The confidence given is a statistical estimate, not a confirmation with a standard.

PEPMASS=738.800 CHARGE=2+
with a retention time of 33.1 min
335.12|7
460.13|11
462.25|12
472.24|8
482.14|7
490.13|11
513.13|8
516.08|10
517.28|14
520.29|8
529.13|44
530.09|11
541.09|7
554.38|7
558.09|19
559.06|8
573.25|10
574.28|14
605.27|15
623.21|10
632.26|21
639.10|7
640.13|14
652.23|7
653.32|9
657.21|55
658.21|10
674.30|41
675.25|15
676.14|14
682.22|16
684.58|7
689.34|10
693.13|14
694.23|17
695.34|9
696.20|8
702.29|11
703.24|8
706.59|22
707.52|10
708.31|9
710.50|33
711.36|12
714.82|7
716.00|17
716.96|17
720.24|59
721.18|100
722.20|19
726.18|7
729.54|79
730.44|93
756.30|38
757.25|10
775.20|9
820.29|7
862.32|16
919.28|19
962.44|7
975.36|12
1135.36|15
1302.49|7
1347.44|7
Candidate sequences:
1) C[Pyro-carbamidomethyl]WNNYVQGHC[Carbamidomethyl]R (75%)
Neutral mass: 1475.585 Da
Fragment ions:
- 335.12: y(2) +C[Carbamidomethyl]R
- 472.24: y(3) +H
- 529.13: y(4) +G
- 657.21: y(5) +Q
- 756.30: y(6) +V
- 919.28: y(7) +Y
- 460.13: y(7)^2+
- 517.28: y(8)^2+ +N
- 574.28: y(9)^2+ +N
- 558.09: b(4)
- 721.18: b(5) +Y
- 820.29: b(6) +V
- 1302.49: b(10)
- 541.09: b(4)-NH3
- 693.13: a(5)
- 729.54: p-H2O^2+
- 559.06: b(4) 13C
- 658.21: y(5) 13C
- 722.20: b(5) 13C
- 757.25: y(6) 13C

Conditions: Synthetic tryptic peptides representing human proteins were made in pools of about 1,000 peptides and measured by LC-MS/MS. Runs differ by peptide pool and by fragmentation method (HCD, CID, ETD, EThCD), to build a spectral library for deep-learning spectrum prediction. Recorded for this sample: run type: standard; material: synthetic tryptic peptide pool. Acquisition: CID on Orbitrap Fusion ETD. Fragment tolerance: 0.5 m/z. Material: synthetic peptides.